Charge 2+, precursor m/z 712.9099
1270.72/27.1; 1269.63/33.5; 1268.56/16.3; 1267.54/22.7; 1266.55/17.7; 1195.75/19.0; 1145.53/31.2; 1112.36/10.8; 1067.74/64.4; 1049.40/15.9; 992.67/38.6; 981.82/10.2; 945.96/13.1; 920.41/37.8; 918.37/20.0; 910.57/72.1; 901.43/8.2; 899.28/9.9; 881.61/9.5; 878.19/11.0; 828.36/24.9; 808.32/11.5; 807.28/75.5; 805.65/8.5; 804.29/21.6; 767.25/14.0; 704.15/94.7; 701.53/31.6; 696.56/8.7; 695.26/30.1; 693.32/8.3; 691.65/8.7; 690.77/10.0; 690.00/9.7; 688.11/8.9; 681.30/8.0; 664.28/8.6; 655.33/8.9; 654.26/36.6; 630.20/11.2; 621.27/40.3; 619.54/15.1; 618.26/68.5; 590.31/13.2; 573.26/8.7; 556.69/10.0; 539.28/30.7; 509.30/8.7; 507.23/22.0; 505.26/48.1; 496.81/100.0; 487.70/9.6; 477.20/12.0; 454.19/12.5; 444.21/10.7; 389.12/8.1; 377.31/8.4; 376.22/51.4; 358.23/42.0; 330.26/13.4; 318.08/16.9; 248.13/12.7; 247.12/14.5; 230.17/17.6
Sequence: (tmt)-QFIWNMK(tmt)
How sure: firm
PTMs: a TMT 6/10/11-plex tag on the N-terminus and a TMT 6/10/11-plex tag on K7
Molecular formula: C62[13C]8H107N13[15N]2O14S
Monoisotopic mass: 1423.8052 Da
Precursor error: +0.1 ppm
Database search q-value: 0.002
Protein: Phosphatidylinositol 4-kinase alpha (PI4KA, P42356)
Location: 1686-1692
Species: Homo sapiens
Peptide ends: one end was not made by the enzyme
Fragment ions:
ion	m/z
y1	376.22
y2	507.23
y3	621.27
y4	807.28
y5	920.41
b2	505.26
b3	618.26
b4	804.29
b5	918.37
b6	1049.40
b5-NH3	901.43
a1	330.26
a2	477.20
a3	590.31
b1 or y1-H2O	358.23
precursor-H2O++	704.15
y1 isotope	377.31
y4 isotope	808.32

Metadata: The biological source of the sample is Homo sapiens. The protease used was trypsin. Fragmentation = CID. Expect fragment mass errors of up to 0.5 m/z.